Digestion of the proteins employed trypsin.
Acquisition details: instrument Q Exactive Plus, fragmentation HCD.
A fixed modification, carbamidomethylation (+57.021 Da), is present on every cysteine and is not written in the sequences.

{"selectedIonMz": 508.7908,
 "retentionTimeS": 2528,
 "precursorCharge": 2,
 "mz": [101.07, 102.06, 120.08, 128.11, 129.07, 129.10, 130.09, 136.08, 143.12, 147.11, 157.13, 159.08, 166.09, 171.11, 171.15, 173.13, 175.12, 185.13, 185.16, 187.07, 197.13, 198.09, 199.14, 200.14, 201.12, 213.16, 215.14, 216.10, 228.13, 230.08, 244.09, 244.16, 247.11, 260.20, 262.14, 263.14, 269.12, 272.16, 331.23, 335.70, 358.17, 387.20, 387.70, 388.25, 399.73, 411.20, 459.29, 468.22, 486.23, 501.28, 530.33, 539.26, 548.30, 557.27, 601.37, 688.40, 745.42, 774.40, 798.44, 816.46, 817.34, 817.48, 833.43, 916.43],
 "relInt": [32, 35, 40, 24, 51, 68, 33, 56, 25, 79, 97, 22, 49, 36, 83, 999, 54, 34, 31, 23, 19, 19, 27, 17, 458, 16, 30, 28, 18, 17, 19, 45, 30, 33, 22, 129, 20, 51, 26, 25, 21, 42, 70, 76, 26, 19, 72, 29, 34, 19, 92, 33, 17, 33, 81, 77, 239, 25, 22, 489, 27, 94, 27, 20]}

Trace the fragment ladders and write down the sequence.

Taking the precursor at m/z 508.7908 with its charge of 2+, we get a neutral mass of 1015.567 Da.

Starting from water plus a proton (19.018), the y series reads from the C-terminus:
y1 147.11: +128.09 = K
y2 260.20: +113.09 = L/I
y3 331.23: +71.03 = A
y4 388.25: +57.02 = G
y5 459.29: +71.04 = A
y6 530.33: +71.04 = A
y7 601.37: +71.04 = A
y8 688.40: +87.03 = S
y9 745.42: +57.02 = G
y10 816.46: +71.04 = A
From the last y ion to the whole peptide (MH+): 200.11 = maybe L/I + S, or T + V; order not shown

Beginning at a proton (1.007), read the b ions from the N-terminus:
b2 201.12: +200.11 = maybe L/I + S, or T + V; order not shown
b3 272.16: +71.04 = A

Combined: <200.11>AGSAAAGALK. These steps give only the mass of each gap. Each L may be isoleucine.

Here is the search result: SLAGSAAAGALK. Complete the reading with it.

200.11 = SL (calculated 200.116)
The whole peptide comes to 1015.566 Da, against 1015.567 measured.

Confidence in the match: high, 99%
Fragment matches: 173.13 (a2), 816.46 (y10), 201.12 (b2), 745.42 (y9), 157.13 (LA-CO internal), 530.33 (y6), 601.37 (y7), 147.11 (y1), 688.40 (y8), 388.25 (y4), 459.29 (y5), 129.10 (y1-H2O), 272.16 (b3), 129.07 (AG internal), 244.16 (a3), 185.13 (LA internal), 130.09 (y1-NH3), 260.20 (y2), 101.07 (AG-CO internal), 216.10 (AGS internal), 331.23 (y3), 399.73 (y10-H2O 2+), 335.70 (y8-H2O 2+), 159.08 (SA internal), 798.44 (y10-H2O), 198.09 (AGS-H2O internal)